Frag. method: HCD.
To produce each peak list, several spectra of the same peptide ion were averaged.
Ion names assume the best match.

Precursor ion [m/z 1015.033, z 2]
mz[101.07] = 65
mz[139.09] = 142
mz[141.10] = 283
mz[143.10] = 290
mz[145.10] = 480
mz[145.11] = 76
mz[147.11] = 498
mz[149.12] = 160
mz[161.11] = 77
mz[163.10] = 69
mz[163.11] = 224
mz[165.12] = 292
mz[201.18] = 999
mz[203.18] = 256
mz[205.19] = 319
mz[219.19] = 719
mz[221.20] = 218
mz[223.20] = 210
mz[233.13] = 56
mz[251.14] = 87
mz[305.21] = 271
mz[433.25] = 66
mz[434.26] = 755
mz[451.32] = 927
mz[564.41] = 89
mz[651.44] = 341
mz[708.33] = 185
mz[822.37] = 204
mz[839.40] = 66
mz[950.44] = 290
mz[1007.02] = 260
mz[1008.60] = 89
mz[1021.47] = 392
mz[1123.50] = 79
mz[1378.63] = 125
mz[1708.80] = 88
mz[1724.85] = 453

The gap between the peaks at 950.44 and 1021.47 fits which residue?
They sit 71.03 apart, and that matches alanine (A) (residue mass 71.04).

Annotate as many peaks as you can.
451.32 y1
564.41 y2
651.44 y3
1008.60 y6
434.26 b1
708.33 b3
822.37 b4
950.44 b5
1021.47 b6
1378.63 b9
101.07 imm(Q)
305.21 intact tag

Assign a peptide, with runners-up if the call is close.
1. [+304.2054]-EC[+57.0215]NNQATQQSLK[+304.2054] (99%)